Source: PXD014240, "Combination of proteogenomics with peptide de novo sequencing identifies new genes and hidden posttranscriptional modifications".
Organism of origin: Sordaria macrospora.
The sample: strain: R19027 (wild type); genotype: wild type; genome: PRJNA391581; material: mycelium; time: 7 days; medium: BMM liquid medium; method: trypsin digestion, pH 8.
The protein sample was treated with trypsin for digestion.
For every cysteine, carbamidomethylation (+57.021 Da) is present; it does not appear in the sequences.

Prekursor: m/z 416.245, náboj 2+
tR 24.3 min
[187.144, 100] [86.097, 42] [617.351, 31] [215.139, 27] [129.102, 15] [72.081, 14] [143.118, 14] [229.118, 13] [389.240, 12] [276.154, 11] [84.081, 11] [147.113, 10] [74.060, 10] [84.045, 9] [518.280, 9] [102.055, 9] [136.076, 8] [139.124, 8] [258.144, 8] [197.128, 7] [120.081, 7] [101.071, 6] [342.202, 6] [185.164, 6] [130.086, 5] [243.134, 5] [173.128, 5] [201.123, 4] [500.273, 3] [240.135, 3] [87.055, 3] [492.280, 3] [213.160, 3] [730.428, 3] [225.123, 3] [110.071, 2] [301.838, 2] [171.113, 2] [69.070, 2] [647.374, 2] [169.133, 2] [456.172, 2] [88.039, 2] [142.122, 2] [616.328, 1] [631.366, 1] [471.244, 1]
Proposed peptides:
* TLEVLEK	likely
* TLVELEK	unlikely
Observed mass: 830.475 Da
Fragment ions for the leading candidate: 72.081 imm V | 74.060 a1 | 84.045 imm E-H2O | 84.081 imm K-NH3 | 86.097 imm L/I | 102.055 imm E | 129.102 y1-H2O | 130.086 y1-NH3 | 147.113 y1 | 185.164 VL-CO internal | 187.144 a2 | 197.128 b2-H2O | 201.123 EV-CO internal | 213.160 VL internal | 215.139 b2 | 225.123 LE-H2O internal | 229.118 EV internal | 243.134 LE internal | 258.144 y2-H2O | 276.154 y2 | 342.202 LEV internal | 389.240 y3 | 471.244 EVLE internal | 617.351 y5 | 730.428 y6